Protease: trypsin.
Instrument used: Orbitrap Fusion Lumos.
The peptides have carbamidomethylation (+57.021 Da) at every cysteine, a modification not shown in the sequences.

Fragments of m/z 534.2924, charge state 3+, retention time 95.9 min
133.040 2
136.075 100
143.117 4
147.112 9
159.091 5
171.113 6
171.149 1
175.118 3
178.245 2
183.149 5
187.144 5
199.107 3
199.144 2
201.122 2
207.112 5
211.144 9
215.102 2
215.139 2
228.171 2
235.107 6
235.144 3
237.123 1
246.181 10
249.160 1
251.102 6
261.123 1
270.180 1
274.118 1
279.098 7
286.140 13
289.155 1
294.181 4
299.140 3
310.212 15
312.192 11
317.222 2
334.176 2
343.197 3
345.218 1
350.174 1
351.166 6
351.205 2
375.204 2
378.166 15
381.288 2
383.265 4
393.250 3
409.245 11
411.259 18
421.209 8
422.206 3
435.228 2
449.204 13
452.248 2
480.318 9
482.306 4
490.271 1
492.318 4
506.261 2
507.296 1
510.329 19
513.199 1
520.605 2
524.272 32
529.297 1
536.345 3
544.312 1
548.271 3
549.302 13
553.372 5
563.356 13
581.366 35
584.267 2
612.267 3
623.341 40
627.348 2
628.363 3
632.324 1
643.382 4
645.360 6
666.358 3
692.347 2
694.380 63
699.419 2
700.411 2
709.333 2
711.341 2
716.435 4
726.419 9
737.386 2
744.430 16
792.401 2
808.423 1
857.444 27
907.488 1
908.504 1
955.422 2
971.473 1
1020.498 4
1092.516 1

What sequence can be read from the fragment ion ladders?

Precursor m/z 534.2924 at 3+ works out to 1599.855 Da neutral mass.

The y ions, taken from the C-terminus, build up from water plus a proton (19.018):
y1 147.112: +128.094 = K
y2 246.181: +99.069 = V
y3 409.245: +163.064 = Y
y4 524.272: +115.027 = D
y5 623.341: +99.069 = V
y6 694.380: +71.039 = A
y7 857.444: +163.064 = Y
y8 1020.498: +163.054 = Y
From the end of the y ladder to the whole peptide (MH+): 580.36 = residues left unassigned

b series, N-terminal residue first, counted from a proton (1.007):
b2 199.107: +198.100 = possibly P + T (order not shown)
b3 312.192: +113.085 = L/I
b4 411.259: +99.067 = V
b5 510.329: +99.070 = V
b6 581.366: +71.037 = A
b7 744.430: +163.064 = Y
b8 907.488: +163.058 = Y

Combined: <198.100>LVVAYYAVDYVK. These steps give only the mass of each gap. Read L as L or I.

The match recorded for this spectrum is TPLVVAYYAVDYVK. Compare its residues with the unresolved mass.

Gap 198.100 -> TP (198.100)
Whole peptide: calculated 1599.855 Da, measured 1599.855.

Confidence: 99%
Peak labels:
m/z 136.075: imm(Y)
m/z 147.112: y1
m/z 171.113: a2
m/z 171.149: internal VV-CO
m/z 183.149: internal PL-CO
m/z 199.107: b2
m/z 199.144: internal VV
m/z 207.112: internal AY-CO
m/z 211.144: internal PL
m/z 215.102: internal VD
m/z 228.171: y2-H2O
m/z 235.107: internal AY
m/z 246.181: y2
m/z 251.102: internal DY-CO
m/z 270.180: internal VVA
m/z 279.098: internal DY
m/z 286.140: internal AVD
m/z 294.181: b3-H2O
m/z 310.212: internal PLV
m/z 312.192: b3
m/z 334.176: internal VAY
m/z 378.166: internal VDY
m/z 383.265: a4
m/z 393.250: b4-H2O
m/z 409.245: y3
m/z 411.259: b4
m/z 449.204: internal YAVD
m/z 480.318: internal PLVVA
m/z 492.318: b5-H2O
m/z 506.261: y4-H2O
m/z 510.329: b5
m/z 524.272: y4
m/z 553.372: a6
m/z 563.356: b6-H2O
m/z 581.366: b6
m/z 623.341: y5
m/z 643.382: internal PLVVAY
m/z 694.380: y6
m/z 716.435: a7
m/z 726.419: b7-H2O
m/z 744.430: b7
m/z 857.444: y7
m/z 907.488: b8
m/z 1020.498: y8
Probably co-isolated: TIQFVDWCPTGFK/3 at m/z 533.59, with b2 215.139, b3 343.197, y3 351.205, y4 452.248, y5 549.302, y6 709.333